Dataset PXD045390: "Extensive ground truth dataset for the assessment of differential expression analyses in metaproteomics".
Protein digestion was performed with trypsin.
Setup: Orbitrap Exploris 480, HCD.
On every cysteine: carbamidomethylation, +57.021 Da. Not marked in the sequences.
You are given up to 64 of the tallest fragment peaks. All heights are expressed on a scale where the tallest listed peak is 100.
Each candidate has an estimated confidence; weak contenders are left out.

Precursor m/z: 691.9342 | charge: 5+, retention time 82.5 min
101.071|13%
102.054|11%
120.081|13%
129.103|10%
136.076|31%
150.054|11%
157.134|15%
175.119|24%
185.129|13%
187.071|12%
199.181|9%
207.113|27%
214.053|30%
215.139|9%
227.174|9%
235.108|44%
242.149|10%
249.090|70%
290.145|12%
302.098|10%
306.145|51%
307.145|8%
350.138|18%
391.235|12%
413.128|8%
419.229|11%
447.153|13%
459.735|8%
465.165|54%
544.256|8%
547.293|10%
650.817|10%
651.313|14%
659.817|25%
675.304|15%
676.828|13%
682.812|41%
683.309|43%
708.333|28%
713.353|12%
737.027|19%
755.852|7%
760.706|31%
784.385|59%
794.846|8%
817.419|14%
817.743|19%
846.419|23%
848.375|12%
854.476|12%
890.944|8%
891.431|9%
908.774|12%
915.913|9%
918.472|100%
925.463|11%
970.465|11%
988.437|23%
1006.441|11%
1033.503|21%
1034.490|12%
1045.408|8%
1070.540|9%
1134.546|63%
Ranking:
1. YAALQGEDASVAAALEDHYKPQGPSDRVPEDR (tentative, 50%)
2. YAALQGEDASVAAAIEDHYKPQGPSDRVPEDR (tentative, 50%)
The sequence fits with Ile and with Leu.
Measured neutral mass: 3454.635 Da
Fragment assignments (best match): imm. Q = 101.071; imm. E = 102.054; imm. Y = 136.076; y1 = 175.119; a2 = 207.113; b2 = 235.108; int(VAA) = 242.149; y2 = 290.145; int(GED) = 302.098; b3 = 306.145; a4 = 391.235; b4 = 419.229; int(DHYK) = 544.256; b5 = 547.293; y12^2+ = 676.828; y18^3+ = 713.353; y19^3+ = 737.027; y20^3+ = 760.706; y21^3+ = 784.385; y22^3+ = 817.419; y23^3+ = 846.419; b8 = 848.375; y15^2+ = 890.944; y27^3+ = 970.465; b19^2+ = 988.437; b10 = 1006.441; y9 = 1070.540
Likely also present: TM(ox)TDPLGDM(ox)LTR, charge 2, m/z 691.82; its peaks: b2 = 249.090; b3 = 350.138; b4 = 465.165; y5 = 651.313; b6 = 675.304; y6 = 708.333; y8 = 918.472; y9 = 1033.503; y10 = 1134.546